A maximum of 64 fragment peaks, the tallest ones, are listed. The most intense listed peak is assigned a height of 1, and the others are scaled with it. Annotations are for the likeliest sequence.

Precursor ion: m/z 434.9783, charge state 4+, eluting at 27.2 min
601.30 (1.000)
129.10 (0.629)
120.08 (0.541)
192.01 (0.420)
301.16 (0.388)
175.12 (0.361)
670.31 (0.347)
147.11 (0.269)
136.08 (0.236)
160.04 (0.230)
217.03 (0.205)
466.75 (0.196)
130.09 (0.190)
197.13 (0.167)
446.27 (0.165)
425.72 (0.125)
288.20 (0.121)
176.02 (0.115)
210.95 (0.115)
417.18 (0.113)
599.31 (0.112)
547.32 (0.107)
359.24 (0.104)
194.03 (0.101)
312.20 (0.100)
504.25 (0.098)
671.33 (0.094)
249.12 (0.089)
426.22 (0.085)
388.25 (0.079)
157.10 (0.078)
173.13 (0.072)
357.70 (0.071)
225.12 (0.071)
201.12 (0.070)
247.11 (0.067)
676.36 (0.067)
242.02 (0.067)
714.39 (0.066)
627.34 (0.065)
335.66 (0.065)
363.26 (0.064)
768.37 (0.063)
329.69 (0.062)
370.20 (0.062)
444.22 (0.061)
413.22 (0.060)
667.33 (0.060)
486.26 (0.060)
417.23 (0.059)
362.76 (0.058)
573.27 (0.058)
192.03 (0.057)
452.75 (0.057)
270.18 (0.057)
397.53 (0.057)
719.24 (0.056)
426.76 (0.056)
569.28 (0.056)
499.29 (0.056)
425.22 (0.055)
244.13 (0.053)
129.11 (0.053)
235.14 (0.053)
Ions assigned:
y1	175.12
y2	288.20
y3	359.24
y4	446.27
y5	547.32
y6	676.36
b2	312.20
b7++	466.75
b9+++	397.53
R immonium	129.11
Candidate peptides:
* (+42.01)-RLPKEEHEETSAIR, probability 0.35
* something else, probability 0.65
Neutral mass: 1735.884 Da

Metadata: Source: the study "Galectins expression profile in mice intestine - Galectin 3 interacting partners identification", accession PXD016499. The sample was taken from Mus musculus. Enzymatic digestion was performed using trypsin. Fragmentation was done with HCD.